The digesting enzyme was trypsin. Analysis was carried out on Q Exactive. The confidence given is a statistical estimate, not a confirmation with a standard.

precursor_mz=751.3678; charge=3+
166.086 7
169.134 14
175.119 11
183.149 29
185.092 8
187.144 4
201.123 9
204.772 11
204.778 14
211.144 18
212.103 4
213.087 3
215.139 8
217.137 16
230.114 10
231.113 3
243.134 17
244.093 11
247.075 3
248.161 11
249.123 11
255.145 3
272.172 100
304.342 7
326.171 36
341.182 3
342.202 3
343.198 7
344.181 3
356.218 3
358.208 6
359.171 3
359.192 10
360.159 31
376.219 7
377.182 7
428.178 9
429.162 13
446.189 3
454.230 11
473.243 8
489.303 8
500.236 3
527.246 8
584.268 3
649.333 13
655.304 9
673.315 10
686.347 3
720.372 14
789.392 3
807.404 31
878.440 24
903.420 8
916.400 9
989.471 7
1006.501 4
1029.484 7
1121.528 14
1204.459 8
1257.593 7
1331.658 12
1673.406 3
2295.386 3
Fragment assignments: 248.161 = y2, 376.219 = y3, 489.303 = y4, 649.333 = y5, 720.372 = y6, 807.404 = y7, 878.440 = y8, 1006.501 = y9, 1121.528 = y10, 1331.658 = y12, 230.114 = b2, 446.189 = b4, 673.315 = b7, 358.208 = y3-H2O, 359.192 = y3-NH3, 789.392 = y7-H2O, 989.471 = y9-NH3, 212.103 = b2-H2O, 213.087 = b2-NH3, 428.178 = b4-H2O, 429.162 = b4-NH3, 527.246 = b5-H2O, 584.268 = b6-H2O, 655.304 = b7-H2O, 903.420 = b9-H2O, 326.171 = internal PLD, 343.198 = internal LQT, 377.182 = internal GAFT, 454.230 = internal PLDQ
Match: QTTDVGAFTPLDQASAC(+57.02)LQTK
Assignment confidence: high, 99%
Other contenders: none close
Chemical formula: C95H154N26O35S
Theoretical neutral mass: 2251.0791 Da
Precursor mass error: +1.1 ppm
Matched intensity: 44%
Bond coverage: 13 of 20
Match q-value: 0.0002
Neutral mass: 2251.082 Da
Order not fixed by the main ion series: Q1-T2, T3-D4, V5-A7, F8-T9, P10-L11, T20-K21